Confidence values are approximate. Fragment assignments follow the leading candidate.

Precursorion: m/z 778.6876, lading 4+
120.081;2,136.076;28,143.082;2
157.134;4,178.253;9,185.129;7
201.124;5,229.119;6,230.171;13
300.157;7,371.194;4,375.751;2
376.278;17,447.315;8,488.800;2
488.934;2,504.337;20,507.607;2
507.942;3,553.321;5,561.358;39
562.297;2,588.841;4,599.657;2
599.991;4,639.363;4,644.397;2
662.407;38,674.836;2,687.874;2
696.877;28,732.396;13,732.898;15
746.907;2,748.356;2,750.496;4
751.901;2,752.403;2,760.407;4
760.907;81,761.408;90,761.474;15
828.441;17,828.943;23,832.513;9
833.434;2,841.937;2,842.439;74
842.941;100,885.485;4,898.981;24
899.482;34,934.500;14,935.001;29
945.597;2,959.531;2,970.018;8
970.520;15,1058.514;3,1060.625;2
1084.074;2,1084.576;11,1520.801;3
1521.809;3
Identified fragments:
* 376.28 = y1 +K(tmt)
* 447.32 = y2 +A
* 504.34 = y3 +G
* 561.36 = y4 +G
* 662.41 = y5 +T
* 761.47 = y6 +V
* 832.51 = y7 +A
* 945.60 = y8 +L
* 1060.63 = y9 +D
* 750.50 = b2 +(tmt)-YK(tmt)
* 375.75 = b2^2
* 488.80 = b4^2 +PE
* 553.32 = b5^2 +E
* 588.84 = b6^2 +A
* 639.36 = b7^2 +T
* 696.88 = b8^2 +D
* 732.40 = b9^2 +A
* 1520.80 = b10 +G
* 760.91 = b10^2
* 842.44 = b11^2 +Y
* 898.98 = b12^2 +L
* 934.50 = b13^2 +A
* 970.02 = b14^2 +A
* 1084.07 = b16^2 +ID
* 644.40 = y5-18
* 959.53 = y18-18^2
* 687.87 = b8-18^2
* 751.90 = b10-18^2
* 833.43 = b11-18^2
* 143.08 = AA internal
* 157.13 = LA-28 internal
* 185.13 = LA internal
* 201.12 = VT internal
* 229.12 = ID internal
* 300.16 = AID internal
* 371.19 = AAID internal
* 136.08 = Y immonium
* 230.17 = intact tag
* 732.90 = b9^2 isotope
* 752.40 = b10-18^2 isotope
* 761.41 = b10^2 isotope
* 842.94 = b11^2 isotope
* 899.48 = b12^2 isotope
* 935.00 = b13^2 isotope
* 970.52 = b14^2 isotope
* 1521.81 = b10 isotope
Interpretation: (tmt)-YK(tmt)PEEATDAGYLAAIDLAVTGGAK(tmt)
P(correct): 0.99
Calculated monoisotopic mass: 3110.7108 Da | Mass error: +3.4 ppm | Bond coverage: 21 of 23 | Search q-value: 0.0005 | Protein's organism: Desulfitobacterium hafniense | Residues whose order the peaks leave open: Y1-K2, P3-E4

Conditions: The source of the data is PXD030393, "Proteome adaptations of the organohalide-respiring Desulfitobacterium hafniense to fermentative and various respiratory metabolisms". Organism(s): Desulfitobacterium hafniense DCB-2. The sample: strain: DCB-2; material: cells; extract: OFF-Gel peptide fraction; fraction: 01. Digestion enzyme: trypsin. Precursors were fragmented using HCD; instrument: Orbitrap Fusion Lumos.